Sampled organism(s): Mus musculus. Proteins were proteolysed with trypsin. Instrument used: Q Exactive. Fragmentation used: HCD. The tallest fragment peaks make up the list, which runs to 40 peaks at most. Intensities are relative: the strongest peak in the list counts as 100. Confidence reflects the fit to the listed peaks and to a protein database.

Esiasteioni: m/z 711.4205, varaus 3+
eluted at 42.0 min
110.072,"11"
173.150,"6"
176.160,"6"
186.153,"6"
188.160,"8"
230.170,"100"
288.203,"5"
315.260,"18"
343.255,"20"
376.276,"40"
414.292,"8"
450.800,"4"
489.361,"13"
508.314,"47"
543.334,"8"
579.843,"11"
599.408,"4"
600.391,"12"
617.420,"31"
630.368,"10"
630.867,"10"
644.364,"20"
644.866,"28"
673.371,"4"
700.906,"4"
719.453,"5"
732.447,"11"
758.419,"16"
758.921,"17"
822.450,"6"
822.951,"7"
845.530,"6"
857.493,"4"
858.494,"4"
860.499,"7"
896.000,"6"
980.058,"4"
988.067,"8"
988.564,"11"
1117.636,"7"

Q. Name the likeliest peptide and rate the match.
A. {"[+229.1629]-IAEK[+229.1629]DEEIEQLK[+229.1629]": 0.99}

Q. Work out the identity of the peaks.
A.
230.17	intact tag
508.31	b5++
376.28	y1
617.42	y3
343.26	b1
315.26	a1
758.92	b9++ isotope
758.42	b9++
489.36	y2
600.39	y3-NH3
543.33	b3
414.29	b2
822.95	b10++ isotope
1117.64	y7
822.45	b10++
673.37	int AEK[+229.1629]D
450.80	b4++
599.41	y3-H2O

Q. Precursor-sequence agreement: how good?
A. The error is +2.4 ppm relative to the theoretical m/z of 711.4188.

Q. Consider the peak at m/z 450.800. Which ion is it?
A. That's b4++ at m/z 450.800, in other words the first 4 residues (IAEK), charge 2+.

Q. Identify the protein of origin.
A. Myosin-3 (Myh3, P13541), residues 1577 to 1588.

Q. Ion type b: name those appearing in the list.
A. b1, b2, b3, b4, b5, b9 and b10.